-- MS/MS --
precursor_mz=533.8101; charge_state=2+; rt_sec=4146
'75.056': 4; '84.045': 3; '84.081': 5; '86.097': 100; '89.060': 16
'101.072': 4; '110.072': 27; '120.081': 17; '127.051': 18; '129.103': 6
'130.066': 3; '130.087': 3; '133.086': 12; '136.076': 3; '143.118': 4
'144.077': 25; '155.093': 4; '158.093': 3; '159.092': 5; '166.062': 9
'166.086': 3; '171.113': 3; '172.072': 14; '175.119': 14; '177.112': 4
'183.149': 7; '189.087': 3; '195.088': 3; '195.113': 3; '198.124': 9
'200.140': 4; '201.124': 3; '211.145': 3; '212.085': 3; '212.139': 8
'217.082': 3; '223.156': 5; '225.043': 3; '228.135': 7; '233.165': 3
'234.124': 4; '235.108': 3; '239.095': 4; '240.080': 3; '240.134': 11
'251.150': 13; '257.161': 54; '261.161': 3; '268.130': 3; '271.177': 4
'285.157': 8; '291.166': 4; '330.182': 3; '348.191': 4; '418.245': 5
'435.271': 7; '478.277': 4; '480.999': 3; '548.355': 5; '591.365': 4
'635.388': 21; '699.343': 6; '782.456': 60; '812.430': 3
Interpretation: (cam)-NIFSIFLR
Certainty: 0.90
Lower-ranked matches: none
Formula: C51H79N13O12
Precursor mass error: +8.0 ppm
Backbone bonds with an ion: 6 of 7
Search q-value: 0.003
Measured neutral mass: 1065.606 Da
Interpreted peaks: Imm-L/I (86.097) | Imm-F (120.081) | a(1) (144.077) | y(1)-NH3 (158.093) | b(1) (172.072) | y(1) (175.119) | internal SI (201.124) | internal IF-CO (233.165) | internal FS (235.108) | a(2) (257.161) | internal IF (261.161) | b(2)-NH3 (268.130) | y(2)-NH3 (271.177) | b(2) (285.157) | internal IFS-H2O (330.182) | internal IFS (348.191) | y(3)-NH3 (418.245) | y(3) (435.271) | y(4) (548.355) | y(5) (635.388) | y(6) (782.456)

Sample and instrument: Enzyme used for proteolysis: trypsin. Instrument: Q Exactive.